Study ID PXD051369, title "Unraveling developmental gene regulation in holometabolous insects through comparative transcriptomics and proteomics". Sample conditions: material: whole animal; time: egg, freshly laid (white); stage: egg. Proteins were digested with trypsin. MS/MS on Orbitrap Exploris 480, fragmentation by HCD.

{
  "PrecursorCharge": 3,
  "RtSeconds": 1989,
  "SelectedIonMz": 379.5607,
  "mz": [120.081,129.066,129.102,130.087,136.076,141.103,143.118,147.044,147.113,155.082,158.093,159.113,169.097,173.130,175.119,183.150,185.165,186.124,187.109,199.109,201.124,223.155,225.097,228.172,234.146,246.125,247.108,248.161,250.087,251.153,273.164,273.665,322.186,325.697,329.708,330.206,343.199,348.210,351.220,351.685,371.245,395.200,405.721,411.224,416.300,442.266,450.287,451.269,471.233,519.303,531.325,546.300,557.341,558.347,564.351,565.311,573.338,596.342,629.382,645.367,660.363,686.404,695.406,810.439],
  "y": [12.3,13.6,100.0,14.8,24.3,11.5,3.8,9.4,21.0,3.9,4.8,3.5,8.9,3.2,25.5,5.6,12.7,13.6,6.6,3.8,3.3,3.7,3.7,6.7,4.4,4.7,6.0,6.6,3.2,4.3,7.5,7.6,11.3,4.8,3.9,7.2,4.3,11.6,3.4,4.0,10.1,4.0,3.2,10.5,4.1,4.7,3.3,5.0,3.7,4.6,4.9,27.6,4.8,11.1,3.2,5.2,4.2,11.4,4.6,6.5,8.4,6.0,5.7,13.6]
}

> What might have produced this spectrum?
VKVDVK[Carbamidomethyl]YTK (prob. 90%)

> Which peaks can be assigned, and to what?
[(129.102, "y1-H2O"), (130.087, "y1-NH3"), (136.076, "imm. Y"), (147.113, "y1"), (228.172, "b2"), (248.161, "y2"), (343.199, "int KVD"), (348.210, "y5(2+)"), (405.721, "y6(2+)"), (411.224, "y3"), (442.266, "b4"), (519.303, "y8(2+)"), (596.342, "y4"), (695.406, "y5"), (810.439, "y6")]